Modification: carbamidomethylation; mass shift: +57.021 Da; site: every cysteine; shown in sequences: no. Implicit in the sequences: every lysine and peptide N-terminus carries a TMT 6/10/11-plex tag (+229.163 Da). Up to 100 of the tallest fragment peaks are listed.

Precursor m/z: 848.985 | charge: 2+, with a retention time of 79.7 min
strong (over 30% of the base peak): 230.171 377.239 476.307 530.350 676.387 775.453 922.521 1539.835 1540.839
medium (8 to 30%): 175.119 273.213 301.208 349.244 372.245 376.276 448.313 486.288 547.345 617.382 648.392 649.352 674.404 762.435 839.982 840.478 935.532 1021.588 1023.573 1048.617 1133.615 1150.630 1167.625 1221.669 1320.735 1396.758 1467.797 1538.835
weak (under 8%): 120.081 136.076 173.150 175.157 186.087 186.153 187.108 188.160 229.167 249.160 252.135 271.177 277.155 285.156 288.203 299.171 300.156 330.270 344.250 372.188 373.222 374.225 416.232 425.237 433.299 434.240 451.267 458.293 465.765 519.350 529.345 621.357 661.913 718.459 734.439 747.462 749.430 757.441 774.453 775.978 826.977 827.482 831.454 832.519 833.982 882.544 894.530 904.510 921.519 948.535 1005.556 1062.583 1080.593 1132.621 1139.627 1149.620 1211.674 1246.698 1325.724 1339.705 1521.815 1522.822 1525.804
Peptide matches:
* AANYLSVGQIYLR - firm
Formula: C75[13C]4H126N19[15N]O21 | Bond coverage: 11 of 12 | Protein match: Probable phosphoketolase (Synpcc7942_2080, Q31LF9) | Organism: Synechococcus elongatus | Precursor neutral mass: 1695.955 Da | Residues the ladder does not order: S6-V7
Peak labels:
intact tag: 230.171
y1: 175.119
b1: 301.208
b4: 649.352
b3: 486.288
b5: 762.435
a1: 273.213
b2: 372.245
y8: 935.532
prec-NH3++: 840.478
b9: 1133.615
prec-H2O++: 839.982
y12: 1396.758
y9: 1048.617
a4: 621.357
imm Y: 136.076
y11: 1325.724
y10: 1211.674
y6: 749.430
b8: 1005.556
a2: 344.250
y2-NH3: 271.177
b6-H2O: 831.454
y3-NH3: 434.240
y3: 451.267
a3: 458.293
internal GQI: 299.171
internal VGQ: 285.156
b7: 948.535
y2: 288.203
b10: 1246.698
a5: 734.439
internal SVGQ: 372.188

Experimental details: The sample comes from Synechococcus elongatus PCC 7942 = FACHB-805. Conditions of this sample: strain: PCC 7942; time: dusk; extract: insoluble pellet fraction. Proteins were digested with trypsin. Precursors were fragmented using HCD; instrument: Orbitrap Fusion Lumos.